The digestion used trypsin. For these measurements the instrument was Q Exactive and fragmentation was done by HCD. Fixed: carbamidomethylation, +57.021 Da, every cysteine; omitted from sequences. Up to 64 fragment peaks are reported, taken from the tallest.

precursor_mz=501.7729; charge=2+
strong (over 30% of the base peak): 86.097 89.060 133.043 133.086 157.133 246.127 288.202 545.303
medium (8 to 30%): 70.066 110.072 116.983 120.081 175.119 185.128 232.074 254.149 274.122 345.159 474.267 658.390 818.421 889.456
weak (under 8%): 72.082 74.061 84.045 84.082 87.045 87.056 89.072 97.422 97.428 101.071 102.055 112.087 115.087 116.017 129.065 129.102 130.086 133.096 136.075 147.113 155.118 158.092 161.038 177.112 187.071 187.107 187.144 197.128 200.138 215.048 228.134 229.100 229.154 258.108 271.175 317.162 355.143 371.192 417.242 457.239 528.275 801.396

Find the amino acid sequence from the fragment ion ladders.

Since the precursor at m/z 501.7729 has charge 2+, its neutral mass is 1001.531 Da.

y series (read from the C-terminus; start 19.018, water plus a proton):
y1 175.119: +156.101 = R
y2 288.202: +113.083 = L/I
y3 417.242: +129.040 = E
y4 474.267: +57.025 = G
y5 545.303: +71.036 = A
y6 658.390: +113.087 = L/I
y7 818.421: +160.031 = C(+57.02)
y8 889.456: +71.035 = A
Whole peptide (MH+) minus the last y ion: 113.08 = L/I

b series, read from the N-terminus, starting from a proton (1.007):
b2 185.128: +184.121 = a gap, perhaps A + L/I
b3 345.159: +160.031 = C(+57.02)

So the match is LACLAGELR, and its mass works out to 1001.533 Da. The steps do not tell L from I, so the letters chosen there are not shown by the ladders.

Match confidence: almost certain, 99%
Assigned peaks: Imm-E-18 at 84.045 | Imm-L/I at 86.097 | internal-AG-28 at 101.071 | Imm-E at 102.055 | Imm-R-17 at 112.087 | internal-AG at 129.065 | Imm-C(cam) at 133.043 | a2 at 157.133 | y1-17 at 158.092 | y1 at 175.119 | b2 at 185.128 | internal-GE at 187.071 | internal-AC at 232.074 | internal-CL-28 at 246.127 | internal-AGE at 258.108 | y2-17 at 271.175 | internal-CL at 274.122 | y2 at 288.202 | a3 at 317.162 | b3 at 345.159 | internal-LAGE at 371.192 | y3 at 417.242 | y4-17 at 457.239 | y4 at 474.267 | y5-17 at 528.275 | y5 at 545.303 | y6 at 658.390 | y7-17 at 801.396 | y7 at 818.421 | y8 at 889.456